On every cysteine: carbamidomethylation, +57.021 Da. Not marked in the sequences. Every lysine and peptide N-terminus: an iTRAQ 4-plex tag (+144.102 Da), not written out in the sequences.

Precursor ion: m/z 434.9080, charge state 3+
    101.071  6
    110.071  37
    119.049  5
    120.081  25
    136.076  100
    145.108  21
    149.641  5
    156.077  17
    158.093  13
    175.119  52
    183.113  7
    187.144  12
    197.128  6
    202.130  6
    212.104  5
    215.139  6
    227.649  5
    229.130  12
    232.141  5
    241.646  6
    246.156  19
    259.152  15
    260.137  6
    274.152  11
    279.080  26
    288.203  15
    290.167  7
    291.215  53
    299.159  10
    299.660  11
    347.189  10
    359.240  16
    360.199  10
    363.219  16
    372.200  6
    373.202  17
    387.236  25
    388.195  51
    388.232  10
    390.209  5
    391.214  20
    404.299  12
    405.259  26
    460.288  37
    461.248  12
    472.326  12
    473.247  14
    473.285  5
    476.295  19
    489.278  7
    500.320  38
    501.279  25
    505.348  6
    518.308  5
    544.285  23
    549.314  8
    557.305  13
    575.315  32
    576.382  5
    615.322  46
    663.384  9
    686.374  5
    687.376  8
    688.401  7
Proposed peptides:
1. NEINIDTLAR: 0.99
Modifications: only the fixed ones
Elemental formula: C52[13C]3H95N16[15N]O19
Error: -3.0 ppm
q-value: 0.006
Protein's organism: Mus musculus
Measured neutral mass: 1301.702 Da
Order taken from the database: none
Annotation:
175.12 y1 +R
246.16 y2 +A
359.24 y3 +L
460.29 y4 +T
575.32 y5 +D
688.40 y6 +I
259.15 b1 +N
388.20 b2 +E
501.28 b3 +I
615.32 b4 +N
158.09 y1-NH3
229.13 y2-NH3
557.31 y5-H2O
360.20 a2
473.29 a3
145.11 intact tag

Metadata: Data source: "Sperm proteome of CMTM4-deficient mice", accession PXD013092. Sample species: Mus musculus. Experimental condition: material: sperm; itraq mix: Cmtm4 knockout and wild type. The proteins had been digested by trypsin. Run on Q Exactive.